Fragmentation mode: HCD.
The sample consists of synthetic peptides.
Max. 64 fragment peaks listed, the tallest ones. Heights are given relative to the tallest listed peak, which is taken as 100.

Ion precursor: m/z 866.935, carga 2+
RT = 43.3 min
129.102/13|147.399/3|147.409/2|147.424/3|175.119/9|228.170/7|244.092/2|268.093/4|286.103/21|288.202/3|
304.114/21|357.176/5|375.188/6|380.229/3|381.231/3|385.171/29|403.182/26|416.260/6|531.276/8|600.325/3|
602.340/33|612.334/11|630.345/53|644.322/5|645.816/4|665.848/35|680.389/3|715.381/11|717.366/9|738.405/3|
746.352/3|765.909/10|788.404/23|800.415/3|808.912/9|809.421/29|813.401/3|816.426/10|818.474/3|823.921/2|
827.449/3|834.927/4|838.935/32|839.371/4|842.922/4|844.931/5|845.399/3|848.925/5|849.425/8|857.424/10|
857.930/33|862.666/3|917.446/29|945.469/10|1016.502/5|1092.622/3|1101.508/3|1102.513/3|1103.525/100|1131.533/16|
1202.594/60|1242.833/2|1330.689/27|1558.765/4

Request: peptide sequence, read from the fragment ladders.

Since the precursor at m/z 866.935 has charge 2+, its neutral mass is 1731.855 Da.

y series, read from the C-terminus, beginning at water plus a proton (19.018):
y1 175.119: +156.101 = R
y2 288.202: +113.083 = L/I
y3 416.260: +128.058 = Q
y4 602.340: +186.080 = W
y5 717.366: +115.026 = D
y6 788.404: +71.038 = A
y7 917.446: +129.042 = E
y8 1103.525: +186.079 = W
y9 1202.594: +99.069 = V
y10 1330.689: +128.095 = K
From the last y ion up to MH+: 402.17 = a gap, left open

b series read N-terminus first; origin at a proton (1.007):
b? 304.114: +303.107 = a gap, left open
b? 403.182: +99.068 = V
b? 531.276: +128.094 = K
b? 630.345: +99.069 = V
b? 816.426: +186.081 = W
b? 945.469: +129.043 = E
b? 1016.502: +71.033 = A
b? 1131.533: +115.031 = D
b? 1558.765: +427.232 = a gap, left open
Between the last b ion and the whole peptide (MH+ - H2O): 156.09 = R

Putting the steps together: <303.107>VKVWEADWQLR. This is not a full sequence. I and L are not distinguished.

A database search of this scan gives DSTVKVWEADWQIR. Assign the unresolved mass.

DST accounts for the 303.107 gap (calc. 303.107).
Its calculated mass is 1731.858 Da, and the precursor gives 1731.855.

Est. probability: 0.99
Ion assignments:
- 175.12: y1
- 288.20: y2
- 416.26: y3
- 602.34: y4
- 717.37: y5
- 788.40: y6
- 917.45: y7
- 1103.53: y8
- 1202.59: y9
- 1330.69: y10
- 665.85: y10²⁺
- 715.38: y11²⁺
- 765.91: y12²⁺
- 809.42: y13²⁺
- 304.11: b3
- 403.18: b4
- 531.28: b5
- 630.35: b6
- 816.43: b7
- 945.47: b8
- 1016.50: b9
- 1131.53: b10
- 1558.77: b13
- 800.42: y13-H2O²⁺
- 286.10: b3-H2O
- 385.17: b4-H2O
- 612.33: b6-H2O
- 375.19: a4
- 857.93: precursor-H2O²⁺
- 228.17: int. VK